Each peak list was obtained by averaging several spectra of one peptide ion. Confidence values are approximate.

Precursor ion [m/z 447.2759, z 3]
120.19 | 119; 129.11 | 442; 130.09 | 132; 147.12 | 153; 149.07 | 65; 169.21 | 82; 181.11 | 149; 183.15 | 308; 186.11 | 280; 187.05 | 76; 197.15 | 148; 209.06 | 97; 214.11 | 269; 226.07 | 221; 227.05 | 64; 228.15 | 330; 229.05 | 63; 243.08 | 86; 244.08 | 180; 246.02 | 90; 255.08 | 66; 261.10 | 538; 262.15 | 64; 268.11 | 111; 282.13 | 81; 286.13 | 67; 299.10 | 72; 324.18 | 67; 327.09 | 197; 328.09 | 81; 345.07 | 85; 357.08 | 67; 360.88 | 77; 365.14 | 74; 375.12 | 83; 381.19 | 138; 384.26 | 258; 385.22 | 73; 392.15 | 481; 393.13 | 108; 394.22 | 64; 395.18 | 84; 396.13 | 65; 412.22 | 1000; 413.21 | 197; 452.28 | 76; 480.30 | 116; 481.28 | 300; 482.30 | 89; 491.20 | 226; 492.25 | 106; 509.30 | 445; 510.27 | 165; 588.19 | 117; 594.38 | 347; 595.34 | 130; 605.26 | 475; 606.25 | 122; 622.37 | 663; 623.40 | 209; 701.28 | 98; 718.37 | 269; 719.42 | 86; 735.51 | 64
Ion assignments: 147.12 y1 | 261.10 y2 | 392.15 y3 | 491.20 y4 | 605.26 y5 | 718.37 y6 | 299.10 b3 | 412.22 b4 | 509.30 b5 | 255.08 b5²⁺ | 622.37 b6 | 735.51 b7 | 129.11 y1-H2O | 243.08 y2-H2O | 244.08 y2-NH3 | 375.12 y3-NH3 | 701.28 y6-NH3 | 282.13 b3-NH3 | 395.18 b4-NH3 | 214.11 a2 | 384.26 a4 | 481.28 a5 | 393.13 y3 isotope | 413.21 b4 isotope | 510.27 b5 isotope | 623.40 b6 isotope | 719.42 y6 isotope
Sequence: KLGLPILNVMNK
Conf.: 0.99
Next best: none close
Modified residues: none | Chemical formula: C61H110N16O15S | Theoretical neutral mass: 1338.8057 Da | Share of listed intensity explained: 61% | Bond coverage: 9 of 11 | Order not shown by the fragments: K1-G3

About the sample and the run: Sample from Zea mays. Fragmentation type: HCD. The fragment scans are low resolution (about ±0.5 m/z).